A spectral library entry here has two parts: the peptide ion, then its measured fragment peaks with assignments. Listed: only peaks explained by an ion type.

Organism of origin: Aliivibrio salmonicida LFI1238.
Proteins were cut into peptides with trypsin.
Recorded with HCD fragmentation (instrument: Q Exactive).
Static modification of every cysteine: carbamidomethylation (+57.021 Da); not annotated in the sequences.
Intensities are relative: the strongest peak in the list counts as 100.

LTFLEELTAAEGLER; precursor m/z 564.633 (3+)
```text
120.081 | 100 imm(F)
143.081 | 9 internal AA
143.118 | 6 internal GL-CO
145.097 | 12 internal TA-CO
155.081 | 4 internal TA-H2O
158.092 | 5 y1-NH3
171.112 | 5 internal GL
173.092 | 21 internal TA
175.119 | 38 y1
187.071 | 3 internal EG
187.144 | 29 a2
197.128 | 20 b2-H2O
201.087 | 12 internal AE
215.139 | 37 b2
221.128 | 10 internal TF-CO
225.123 | 5 internal LE-H2O
231.112 | 3 internal TF-H2O
233.165 | 22 internal FL-CO
241.082 | 5 internal EE-H2O
243.134 | 19 internal LE
249.123 | 12 internal TF
258.108 | 6 internal AEG
259.092 | 12 internal EE
261.159 | 13 internal FL
287.135 | 9 y2-NH3
300.155 | 3 internal EGL
304.161 | 14 y2
344.197 | 23 b3-H2O
354.165 | 4 internal LEE-H2O
362.207 | 9 b3
372.175 | 16 internal LEE
390.202 | 8 internal FLE
417.245 | 10 y3
457.239 | 5 y4-NH3
474.267 | 96 y4
491.249 | 8 internal TFLE
519.245 | 8 internal FLEE
585.300 | 12 y5-H2O
586.320 | 5 b5-H2O
603.310 | 68 y5
674.346 | 73 y6
705.379 | 3 a6
715.365 | 12 b6-H2O
733.375 | 13 b6
745.383 | 49 y7
846.430 | 34 y8
929.496 | 5 b8-H2O
941.503 | 4 y9-H2O
959.515 | 5 y9
1070.550 | 4 y10-H2O
1088.548 | 3 y10
1199.589 | 4 y11-H2O
```
Estimated confidence: very strong, 99%

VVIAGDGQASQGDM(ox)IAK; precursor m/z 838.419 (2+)
```text
129.066 | 1 internal AG
129.102 | 8 y1-H2O
130.086 | 4 y1-NH3
147.113 | 10 y1
157.134 | 7 internal IA-CO
171.149 | 58 a2
173.055 | 2 internal GD
185.128 | 12 internal IA
185.165 | 6 internal VI-CO
186.087 | 5 internal GQ
199.144 | 100 b2
200.139 | 2 y2-H2O
213.160 | 5 internal VI
218.150 | 19 y2
230.077 | 2 internal GDG
242.150 | 5 internal IAG
244.093 | 4 internal AGD
284.196 | 7 internal VIA
301.114 | 7 internal DGQ
312.228 | 33 b3
320.091 | 2 internal GDM(ox)
331.233 | 7 y3
341.218 | 4 internal VIAG
355.271 | 4 a4
357.177 | 11 internal IAGD
358.135 | 1 internal GDGQ
383.265 | 7 b4
414.271 | 7 y4-CH4SO
478.268 | 7 y4
529.299 | 2 y5-CH4SO
586.318 | 6 y6-CH4SO
593.297 | 3 y5
650.318 | 16 y6
674.300 | 3 y14-NH3++
682.811 | 3 y14++
683.310 | 4 y14++ isotope
714.378 | 2 y7-CH4SO
739.351 | 2 y15++
761.349 | 4 y7-NH3
778.375 | 7 y7
801.409 | 13 y8-CH4SO
865.406 | 26 y8
872.446 | 13 y9-CH4SO
936.445 | 24 y9
1057.526 | 9 y11-CH4SO
1064.505 | 2 y10
1121.524 | 12 y11
1172.555 | 2 y12-CH4SO
1229.575 | 13 y13-CH4SO
1236.549 | 6 y12
1275.556 | 1 y13-H2O
1293.575 | 18 y13
1300.613 | 9 y14-CH4SO
1364.610 | 12 y14
1413.694 | 3 y15-CH4SO
1477.698 | 2 y15
```
Estimated confidence: very strong, 99%

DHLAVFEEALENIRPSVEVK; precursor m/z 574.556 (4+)
```text
173.092 | 8 internal EA-CO
185.128 | 8 internal LA
201.087 | 7 internal EA
215.139 | 6 internal LE-CO
225.098 | 6 a2
228.171 | 7 y2-H2O
231.097 | 4 internal EE-CO
235.082 | 3 b2-H2O
241.082 | 13 internal EE-H2O
243.134 | 8 internal LE
244.093 | 4 internal EN
246.181 | 57 y2
249.123 | 10 internal FE-CO
251.150 | 5 internal HL
253.093 | 60 b2
259.093 | 11 internal EE
277.118 | 17 internal FE
296.160 | 3 internal EAL-H2O
312.119 | 5 internal EEA-H2O
314.171 | 4 internal EAL
322.187 | 3 internal HLA
330.129 | 4 internal EEA
348.167 | 8 b3-H2O
357.180 | 4 internal LEN
357.213 | 9 y3-H2O
366.177 | 68 b3
375.224 | 5 y3
406.161 | 4 internal FEE
413.203 | 9 internal PSVE
419.204 | 8 b4-H2O
437.214 | 100 b4
464.286 | 4 y8++
508.288 | 18 a5
513.277 | 4 internal ENIR
518.273 | 4 b5-H2O
521.307 | 20 y9++
536.283 | 96 b5
576.821 | 5 y10-H2O++
585.828 | 41 y10++
642.370 | 40 y11++
655.355 | 7 a6
658.376 | 14 y6
677.888 | 43 y12++
683.350 | 35 b6
733.404 | 10 y13-H2O++
742.409 | 27 y13++
797.926 | 10 y14-H2O++
806.930 | 9 y14++
812.393 | 23 b7
814.479 | 6 y7
927.564 | 3 y8
941.436 | 12 b8
1012.474 | 6 b9
1041.607 | 8 y9
1170.647 | 10 y10
```
Estimated confidence: very strong, 99%

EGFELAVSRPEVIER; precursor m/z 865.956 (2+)
```text
120.081 | 37 imm(F)
143.118 | 2 internal AV-CO
157.108 | 4 y1-H2O
158.092 | 6 y1-NH3
169.060 | 2 b2-H2O
171.112 | 2 internal AV
175.119 | 93 y1
177.102 | 2 internal GF-CO
187.071 | 12 b2
187.108 | 2 internal VS
205.097 | 5 internal GF
215.139 | 6 internal EL-CO
227.102 | 7 internal PE
243.134 | 7 internal EL
277.118 | 17 internal FE
287.135 | 7 y2-NH3
304.161 | 6 y2
314.170 | 4 internal ELA
316.129 | 9 b3-H2O
326.171 | 5 internal PEV
334.139 | 19 b3
400.219 | 4 y3-NH3
417.245 | 4 y3
435.186 | 2 a4
445.171 | 18 b4-H2O
447.224 | 2 internal GFEL
463.182 | 14 b4
516.314 | 24 y4
542.809 | 5 y9++
548.271 | 5 a5
558.255 | 8 b5-H2O
576.265 | 2 b5
629.292 | 6 b6-H2O
634.869 | 41 y11++
647.303 | 9 b6
699.390 | 2 y12++
742.408 | 30 y6
801.434 | 38 y14++
856.951 | 100 precursor-H2O++
881.483 | 2 y7-NH3
968.515 | 26 y8-NH3
989.506 | 11 b9
1067.584 | 23 y9-NH3
1138.621 | 29 y10-NH3
1155.649 | 2 y10
1187.597 | 4 a11
1215.602 | 13 b11
1251.710 | 11 y11-NH3
1314.674 | 6 b12
1380.750 | 4 y12-NH3
1427.755 | 6 b13
1528.801 | 8 a14
1539.778 | 4 b14-NH3
1556.795 | 27 b14
```
Estimated confidence: very strong, 99%

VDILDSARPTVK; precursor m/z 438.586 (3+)
```text
112.087 | 5 imm(R-NH3)
129.102 | 84 y1-H2O
130.086 | 71 y1-NH3
147.113 | 98 y1
187.108 | 92 a2
215.102 | 76 b2
246.181 | 12 y2
315.177 | 7 internal SAR
328.187 | 5 b3
342.202 | 12 internal DIL
379.729 | 35 y7++
430.203 | 9 internal DSAR
444.281 | 17 y4
484.780 | 13 y9-H2O++
493.785 | 86 y9++
550.327 | 38 y10++
598.833 | 8 y11-H2O++
600.384 | 8 y5
607.840 | 34 y11++
671.419 | 15 y6
758.451 | 57 y7
855.468 | 10 y8-H2O
856.456 | 11 y8-NH3
873.477 | 100 y8
968.548 | 6 y9-H2O
986.562 | 50 y9
```
Estimated confidence: very strong, 99%